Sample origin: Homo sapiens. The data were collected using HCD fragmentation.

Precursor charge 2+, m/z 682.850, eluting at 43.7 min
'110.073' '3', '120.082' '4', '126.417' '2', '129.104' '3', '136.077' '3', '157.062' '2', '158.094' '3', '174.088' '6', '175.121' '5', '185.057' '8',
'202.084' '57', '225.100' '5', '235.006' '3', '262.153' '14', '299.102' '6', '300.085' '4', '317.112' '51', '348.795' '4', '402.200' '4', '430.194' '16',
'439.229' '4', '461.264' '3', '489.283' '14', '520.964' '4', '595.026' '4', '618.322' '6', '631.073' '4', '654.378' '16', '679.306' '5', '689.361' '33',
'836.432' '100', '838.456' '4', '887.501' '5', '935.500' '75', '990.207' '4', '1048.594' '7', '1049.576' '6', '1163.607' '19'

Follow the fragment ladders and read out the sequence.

The precursor, m/z 682.850 with charge state 2+, has neutral mass 1363.685 Da.

From the C-terminus, the y series, with water plus one proton (19.018) as its origin:
y1 175.121: +156.103 = R
y2 262.153: +87.032 = S
y4 489.283: +227.130 = possibly A + R, or L/I + N, or Q + V (order not shown)
y5 618.322: +129.039 = E
y6 689.361: +71.039 = A
y7 836.432: +147.071 = F
y8 935.500: +99.068 = V
y9 1048.594: +113.094 = L/I
y10 1163.607: +115.013 = D
Interval from the last y ion to the full peptide (MH+): 201.09 = possibly N + S (order not shown)

The b series goes from the N-terminus, and its starting value is a proton (1.007):
b2 202.084: +201.077 = possibly N + S (order not shown)
b3 317.112: +115.028 = D
b4 430.194: +113.082 = L/I

From these steps alone: <gap 201.077>DLVFAE<gap 227.130>SR. L stands for leucine or isoleucine, which have the same mass.

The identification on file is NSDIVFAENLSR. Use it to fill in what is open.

Gap 201.077 -> NS (201.075)
Gap 227.130 -> NL (227.127)
Whole peptide: calculated 1363.673 Da, measured 1363.685.

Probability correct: 99%
Peak labels:
836.43 y7+
935.50 y8+
202.08 b2+
317.11 b3+
689.36 y6+
1163.61 y10+
430.19 b4+
489.28 y4+
262.15 y2+
185.06 b2-NH3+
1048.59 y9+
174.09 a2+
299.10 b3-H2O+
618.32 y5+
175.12 y1+
402.20 a4+
300.09 b3-NH3+
120.08 F immonium
158.09 y1-NH3+